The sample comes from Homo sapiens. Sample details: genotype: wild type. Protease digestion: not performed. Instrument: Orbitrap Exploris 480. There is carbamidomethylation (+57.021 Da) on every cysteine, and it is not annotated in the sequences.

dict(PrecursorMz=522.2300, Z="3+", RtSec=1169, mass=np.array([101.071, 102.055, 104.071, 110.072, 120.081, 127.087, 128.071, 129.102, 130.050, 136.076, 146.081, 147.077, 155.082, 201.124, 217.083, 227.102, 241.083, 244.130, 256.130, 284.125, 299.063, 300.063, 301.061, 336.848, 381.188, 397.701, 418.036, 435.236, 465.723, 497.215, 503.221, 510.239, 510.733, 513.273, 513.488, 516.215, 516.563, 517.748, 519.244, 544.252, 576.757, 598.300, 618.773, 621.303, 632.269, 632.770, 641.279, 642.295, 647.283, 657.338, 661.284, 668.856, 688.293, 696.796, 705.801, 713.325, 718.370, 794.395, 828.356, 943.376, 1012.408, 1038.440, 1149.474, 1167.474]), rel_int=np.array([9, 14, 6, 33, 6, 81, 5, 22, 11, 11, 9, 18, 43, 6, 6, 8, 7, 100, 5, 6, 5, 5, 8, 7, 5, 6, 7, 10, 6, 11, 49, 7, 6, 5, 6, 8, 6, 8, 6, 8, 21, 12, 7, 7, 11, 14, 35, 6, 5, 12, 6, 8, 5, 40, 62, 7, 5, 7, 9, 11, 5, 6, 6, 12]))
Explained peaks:
ion	m/z
y1 +Q	147.08
y2 +P	244.13
y3 +H	381.19
y4 +Y	544.25
y5 +I	657.34
y6 +H	794.40
y6++	397.70
y8++ +QD	519.24
y9++ +D	576.76
y10++ +E	641.28
y11++ +E	705.80
y12+++ +P	503.22
b2 +GP	155.08
b3 +E	284.13
y1-NH3	130.05
y2-NH3	227.10
y8-H2O++	510.24
y8-NH3++	510.73
y10-H2O++	632.27
y10-NH3++	632.77
y11-H2O++	696.80
a2	127.09
a3	256.13
Q immonium	101.07
E immonium	102.06
H immonium	110.07
Y immonium	136.08
ID: GPEEDQDHIYHPQ
Conf.: 99%
Modifications: none | Calculated mass: 1563.6590 Da | Precursor mass error: +5.9 ppm | Matched intensity: 70% | Cleavages seen: 11 of 12 | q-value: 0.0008 | Protein match: Proline-rich acidic protein 1 (PRAP1, Q96NZ9) | Location: 139-151 | Precursor neutral mass: 1563.668 Da